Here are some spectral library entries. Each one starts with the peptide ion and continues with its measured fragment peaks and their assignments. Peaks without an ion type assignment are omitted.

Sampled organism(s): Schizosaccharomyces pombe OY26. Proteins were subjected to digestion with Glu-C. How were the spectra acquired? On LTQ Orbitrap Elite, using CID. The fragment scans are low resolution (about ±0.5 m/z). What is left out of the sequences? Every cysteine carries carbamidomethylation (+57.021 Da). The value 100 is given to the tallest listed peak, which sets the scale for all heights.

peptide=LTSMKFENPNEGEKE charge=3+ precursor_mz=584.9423
<peaks>
#1 187.24:3 (a2)
#2 215.05:5 (b2)
#3 401.75:17 (y7^2+)
#4 462.30:6 (y4)
#5 591.31:2 (y5)
#6 705.36:3 (y6)
#7 761.24:24 (y13-H2O^2+ or y13-NH3^2+)
#8 770.24:100 (y13^2+)
#9 802.56:12 (y7)
#10 820.39:9 (y14^2+)
#11 837.55:2 (b7)
#12 916.51:2 (y8)
#13 951.48:7 (b8)
#14 952.49:3 (b8 iso1)
</peaks>
Assignment confidence: almost certain

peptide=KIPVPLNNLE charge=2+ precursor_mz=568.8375
<peaks>
#1 242.13:6 (b2)
#2 410.35:9 (a4)
#3 421.31:17 (b4-NH3)
#4 422.29:2 (b4-NH3 iso1)
#5 438.39:54 (b4)
#6 439.27:10 (b4 iso1)
#7 495.35:22 (b9^2+)
#8 518.31:2 (b5-NH3)
#9 535.40:4 (b5)
#10 648.41:4 (b6)
#11 649.51:1 (b6 iso1)
#12 682.35:4 (y6-NH3)
#13 699.39:100 (y6)
#14 700.37:16 (y6 iso1)
#15 762.55:3 (b7)
#16 876.49:7 (b8)
#17 895.47:25 (y8)
#18 896.48:5 (y8 iso1)
#19 989.62:8 (b9)
</peaks>
Assignment confidence: almost certain

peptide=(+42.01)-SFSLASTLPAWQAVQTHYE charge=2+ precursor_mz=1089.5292
<peaks>
#1 346.17:8 (b3-H2O)
#2 364.27:2 (b3)
#3 459.24:15 (b4-H2O)
#4 477.25:9 (b4)
#5 478.42:2 (b4 iso1)
#6 548.32:28 (b5)
#7 549.31:11 (y4)
#8 635.48:4 (b6)
#9 677.33:7 (y5)
#10 718.34:13 (b7-H2O)
#11 776.42:5 (y6)
#12 829.46:2 (y7-H2O)
#13 831.46:51 (b8-H2O)
#14 832.45:18 (b8-H2O iso1)
#15 847.51:6 (y7)
#16 848.57:2 (y7 iso1)
#17 849.42:6 (b8)
#18 850.57:2 (b8 iso1)
#19 957.49:2 (y8-H2O)
#20 958.50:3 (y8-NH3)
#21 975.53:7 (y8)
#22 976.64:2 (y8 iso1)
#23 1161.56:6 (y9)
#24 1203.62:2 (b11)
#25 1311.70:29 (y11-H2O)
#26 1329.69:100 (y11)
#27 1330.69:73 (y11 iso1)
#28 1402.84:5 (b13)
#29 1403.89:3 (b13 iso1)
#30 1424.77:2 (y12-H2O)
#31 1442.80:12 (y12)
#32 1443.84:11 (y12 iso1)
#33 1501.92:7 (b14)
#34 1502.86:9 (b14 iso1)
#35 1543.74:2 (y13)
#36 1630.89:7 (y14)
#37 1631.91:9 (y14 iso1)
#38 1702.00:2 (y15)
</peaks>
Assignment confidence: almost certain

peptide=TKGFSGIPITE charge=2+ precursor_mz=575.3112
<peaks>
#1 249.07:20 (y2)
#2 394.78:2 (b8^2+)
#3 434.28:4 (b4)
#4 441.24:12 (y4-H2O)
#5 442.19:2 (y4-H2O iso1)
#6 459.27:76 (y4)
#7 460.22:11 (y4 iso1)
#8 501.79:7 (b10^2+)
#9 521.26:4 (b5)
#10 673.39:8 (b7-H2O)
#11 691.39:100 (b7)
#12 692.40:24 (b7 iso1)
#13 716.51:5 (y7)
#14 717.65:1 (y7 iso1)
#15 788.40:3 (b8)
#16 901.48:30 (b9)
#17 902.51:10 (b9 iso1)
#18 920.48:2 (y9)
#19 1002.52:11 (b10)
#20 1003.56:2 (b10 iso1)
</peaks>
Assignment confidence: almost certain